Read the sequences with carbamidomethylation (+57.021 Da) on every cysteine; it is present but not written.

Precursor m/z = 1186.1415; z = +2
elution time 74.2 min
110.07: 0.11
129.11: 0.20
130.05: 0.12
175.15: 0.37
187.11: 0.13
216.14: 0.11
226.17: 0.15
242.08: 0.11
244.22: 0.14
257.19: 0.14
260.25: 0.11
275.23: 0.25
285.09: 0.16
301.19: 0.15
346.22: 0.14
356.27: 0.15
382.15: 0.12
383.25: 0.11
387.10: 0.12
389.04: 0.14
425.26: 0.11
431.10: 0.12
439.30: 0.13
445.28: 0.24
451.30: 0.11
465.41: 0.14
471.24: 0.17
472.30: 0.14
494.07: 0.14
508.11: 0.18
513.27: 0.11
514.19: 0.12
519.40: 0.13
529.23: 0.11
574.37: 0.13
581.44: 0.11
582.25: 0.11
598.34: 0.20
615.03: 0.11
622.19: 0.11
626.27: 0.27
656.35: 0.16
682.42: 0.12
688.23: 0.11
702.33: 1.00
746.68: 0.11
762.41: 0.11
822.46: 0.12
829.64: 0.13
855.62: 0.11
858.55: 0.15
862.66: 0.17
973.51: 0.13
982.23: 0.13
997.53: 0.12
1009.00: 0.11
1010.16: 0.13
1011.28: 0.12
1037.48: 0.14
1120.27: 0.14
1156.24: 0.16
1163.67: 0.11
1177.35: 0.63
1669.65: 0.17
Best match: RIINEPTAAALAYGLDKEVGNR 90%
Modified residues: none
Formula: C103H171N31O33
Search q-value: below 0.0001
Observed mass: 2370.268 Da
Order taken from the database: R1-E5, P6-A10, L11-D16, G20-N21
Fragment matches:
a1	129.11
y1	175.15
a2	242.08
y3	346.22
y4	445.28
y5	574.37
a5	598.34
b5	626.27
y6	702.33
b10	1037.48
parent-H2O++	1177.35

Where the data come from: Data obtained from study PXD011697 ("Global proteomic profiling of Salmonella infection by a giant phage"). Sample source (organism): Salmonella phage SPN3US. Sample details: material: cells; medium: M9CA medium with glucose. Protein digestion was performed with trypsin. For these measurements the instrument was Orbitrap Fusion Lumos. The fragment scans are low resolution (about ±0.5 m/z).